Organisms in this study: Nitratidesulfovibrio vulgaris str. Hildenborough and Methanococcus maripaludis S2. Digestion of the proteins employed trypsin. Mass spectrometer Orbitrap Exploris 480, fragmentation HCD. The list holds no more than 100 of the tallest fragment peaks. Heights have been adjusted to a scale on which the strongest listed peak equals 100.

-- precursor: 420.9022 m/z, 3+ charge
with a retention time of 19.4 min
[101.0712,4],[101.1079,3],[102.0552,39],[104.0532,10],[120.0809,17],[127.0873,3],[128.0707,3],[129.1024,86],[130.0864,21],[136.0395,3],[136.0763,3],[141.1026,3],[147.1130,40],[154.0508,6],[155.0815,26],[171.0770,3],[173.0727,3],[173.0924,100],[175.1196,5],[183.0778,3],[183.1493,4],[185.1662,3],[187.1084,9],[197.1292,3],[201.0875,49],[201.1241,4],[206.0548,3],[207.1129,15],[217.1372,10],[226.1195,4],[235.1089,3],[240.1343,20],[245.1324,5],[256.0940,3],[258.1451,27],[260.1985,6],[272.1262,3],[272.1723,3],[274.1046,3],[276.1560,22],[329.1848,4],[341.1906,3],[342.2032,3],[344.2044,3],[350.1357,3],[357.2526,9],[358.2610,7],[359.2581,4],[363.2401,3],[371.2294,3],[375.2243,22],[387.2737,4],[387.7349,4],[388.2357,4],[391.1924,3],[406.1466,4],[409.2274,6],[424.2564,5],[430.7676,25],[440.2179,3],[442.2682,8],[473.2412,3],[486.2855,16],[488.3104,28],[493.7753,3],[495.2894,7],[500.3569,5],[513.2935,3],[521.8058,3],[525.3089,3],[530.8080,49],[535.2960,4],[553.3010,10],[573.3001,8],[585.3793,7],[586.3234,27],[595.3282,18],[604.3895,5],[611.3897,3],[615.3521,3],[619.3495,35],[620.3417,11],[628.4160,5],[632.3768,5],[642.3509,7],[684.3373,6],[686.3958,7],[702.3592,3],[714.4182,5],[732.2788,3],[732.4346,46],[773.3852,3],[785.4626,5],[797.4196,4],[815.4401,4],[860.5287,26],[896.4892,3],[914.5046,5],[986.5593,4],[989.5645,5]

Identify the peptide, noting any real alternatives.
AEAEKLMLVEK
Probability correct: 99%
Lower-ranked matches: none

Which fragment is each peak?
101.1079: imm(K)
102.0552: imm(E)
104.0532: imm(M)
129.1024: y1-H2O
130.0864: y1-NH3
147.1130: y1
173.0924: a2
183.0778: b2-H2O
201.0875: b2
217.1372: int(LM-CO)
245.1324: int(LM)
258.1451: y2-H2O
272.1262: b3
276.1560: y2
329.1848: int(AEK)
342.2032: int(LVE)
371.2294: int(EKL)
375.2243: y3
430.7676: y7++
442.2682: int(AEKL)
473.2412: int(MLVE)
486.2855: y8-H2O++
488.3104: y4
495.2894: y8++
521.8058: y9-H2O++
530.8080: y9++
586.3234: y10-H2O++
595.3282: y10++
619.3495: y5
642.3509: b6
714.4182: y6-H2O
732.4346: y6
773.3852: b7
860.5287: y7
989.5645: y8

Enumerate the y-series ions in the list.
y1, y2, y3, y4, y5, y6, y7, y8, y9 and y10.

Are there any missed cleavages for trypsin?
1: after K5.